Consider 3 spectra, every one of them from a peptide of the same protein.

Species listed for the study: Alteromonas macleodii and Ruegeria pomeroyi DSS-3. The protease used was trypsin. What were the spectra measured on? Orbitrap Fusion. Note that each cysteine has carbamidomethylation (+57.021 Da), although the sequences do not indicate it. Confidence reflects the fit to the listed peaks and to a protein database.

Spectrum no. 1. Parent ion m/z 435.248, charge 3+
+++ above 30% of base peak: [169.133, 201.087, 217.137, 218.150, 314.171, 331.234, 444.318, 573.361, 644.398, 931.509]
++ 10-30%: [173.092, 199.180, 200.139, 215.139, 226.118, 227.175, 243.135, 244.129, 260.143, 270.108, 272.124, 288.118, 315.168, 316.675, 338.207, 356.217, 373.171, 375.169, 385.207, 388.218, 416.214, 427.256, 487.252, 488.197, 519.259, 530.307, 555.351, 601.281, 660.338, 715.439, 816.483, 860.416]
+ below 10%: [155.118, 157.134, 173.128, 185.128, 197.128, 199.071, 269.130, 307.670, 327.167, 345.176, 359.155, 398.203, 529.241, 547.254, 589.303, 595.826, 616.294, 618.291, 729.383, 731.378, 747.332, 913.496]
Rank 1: IMKDTAAEILAK (firm, 99%)
Fragment ions: 157.134 is int(LA-CO), 173.092 is int(TA), 185.128 is int(LA), 199.180 is int(IL-CO), 200.139 is y2-H2O, 201.087 is int(AE), 215.139 is int(EI-CO), 217.137 is a2, 218.150 is y2, 227.175 is int(IL), 243.135 is int(EI), 244.129 is int(KD), 260.143 is int(MK), 270.108 is int(DTA-H2O), 272.124 is int(AAE), 288.118 is int(DTA), 314.171 is int(AEI), 327.167 is int(KDT-H2O), 331.234 is y3, 338.207 is int(EIL-H2O), 345.176 is int(KDT), 356.217 is int(EIL), 359.155 is int(DTAA), 373.171 is int(TAAE), 375.169 is int(MKD), 385.207 is int(AAEI), 416.214 is int(KDTA), 427.256 is int(AEIL), 444.318 is y4, 487.252 is b9(2+), 530.307 is y10(2+), 555.351 is y5-H2O, 573.361 is y5, 589.303 is b5, 595.826 is y11(2+), 644.398 is y6, 660.338 is b6, 715.439 is y7, 731.378 is b7, 816.483 is y8, 860.416 is b8, 913.496 is y9-H2O, 931.509 is y9

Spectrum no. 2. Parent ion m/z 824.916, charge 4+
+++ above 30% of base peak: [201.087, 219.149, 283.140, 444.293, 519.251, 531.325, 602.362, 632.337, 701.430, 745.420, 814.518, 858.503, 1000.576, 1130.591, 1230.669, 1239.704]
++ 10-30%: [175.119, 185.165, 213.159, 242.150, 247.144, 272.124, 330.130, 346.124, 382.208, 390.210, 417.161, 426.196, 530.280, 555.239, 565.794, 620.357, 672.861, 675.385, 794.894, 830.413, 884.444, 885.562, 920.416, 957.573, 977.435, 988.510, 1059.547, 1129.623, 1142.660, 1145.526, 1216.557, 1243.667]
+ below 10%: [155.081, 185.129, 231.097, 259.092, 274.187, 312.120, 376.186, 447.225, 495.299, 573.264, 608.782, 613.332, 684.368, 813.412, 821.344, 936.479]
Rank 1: VLFADDCVGPAAEEAAEALQPGQVLLLENTR (firm, 99%)
Fragment ions: 175.119 is y1, 185.165 is a2, 213.159 is b2, 272.124 is int(AAE), 283.140 is int(QPG), 312.120 is int(AEE-H2O), 330.130 is int(AEE), 382.208 is int(PGQV), 390.210 is y3, 519.251 is y4, 620.357 is y11(2+), 632.337 is y5, 675.385 is y12-H2O(2+), 745.420 is y6, 821.344 is b7, 858.503 is y7, 920.416 is b8, 957.573 is y8, 977.435 is b9, 1142.660 is y10, 1145.526 is b11, 1216.557 is b12, 1239.704 is y11
Likely co-fragmented peptide: FVEAGKLDGAAAITEDALVASGLVR [z=3] - 247.144 is b2, 274.187 is y2, 376.186 is b3, 444.293 is y4, 447.225 is b4, 531.325 is y5, 602.362 is y6, 701.430 is y7, 814.518 is y8, 988.510 is b10, 1000.576 is y10, 1059.547 is b11, 1129.623 is y11, 1230.669 is y12, 1243.667 is b13

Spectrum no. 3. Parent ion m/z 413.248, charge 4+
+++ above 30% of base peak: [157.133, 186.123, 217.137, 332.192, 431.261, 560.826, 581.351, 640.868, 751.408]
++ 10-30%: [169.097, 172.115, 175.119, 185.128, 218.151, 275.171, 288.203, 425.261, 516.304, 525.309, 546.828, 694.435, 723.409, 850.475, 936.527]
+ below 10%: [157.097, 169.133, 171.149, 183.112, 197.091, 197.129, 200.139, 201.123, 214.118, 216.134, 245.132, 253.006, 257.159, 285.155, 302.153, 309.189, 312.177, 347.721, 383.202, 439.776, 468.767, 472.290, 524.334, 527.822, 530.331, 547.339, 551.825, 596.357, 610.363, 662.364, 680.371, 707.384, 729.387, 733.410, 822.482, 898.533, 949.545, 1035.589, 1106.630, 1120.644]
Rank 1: ALGKPERPVTAVVGGAK (firm, 99%)
Fragment ions: 157.097 is int(VG), 157.133 is a2, 169.133 is int(PV-CO), 185.128 is b2, 186.123 is int(GK), 197.129 is int(PV), 200.139 is y2-H2O, 201.123 is y2-NH3, 214.118 is int(VGG), 216.134 is y5(2+), 218.151 is y2, 257.159 is y3-H2O, 275.171 is y3, 285.155 is int(VGGA), 332.192 is y4, 383.202 is int(PER), 431.261 is y5, 516.304 is b10-H2O(2+), 525.309 is b10(2+), 527.822 is y11(2+), 530.331 is y6, 551.825 is b11-H2O(2+), 560.826 is b11(2+), 610.363 is b12(2+), 640.868 is y13(2+), 680.371 is int(PERPVT), 898.533 is y10, 1120.644 is b11
Likely co-fragmented peptide: MLGVIHR [z=2] - 175.119 is y1, 245.132 is b2, 302.153 is b3, 312.177 is y2, 425.261 is y3, 581.351 is y5, 694.435 is y6

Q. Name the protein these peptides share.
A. Phosphoglycerate kinase (pgk, Q5LR94, Ruegeria pomeroyi).

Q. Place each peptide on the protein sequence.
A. VLFADDCVGPAAEEAAEALQPGQVLLLENTR (88-118), ALGKPERPVTAVVGGAK (181-197), IMKDTAAEILAK (241-252).

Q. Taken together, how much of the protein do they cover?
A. The covered part amounts to 60 of 398 residues (15%).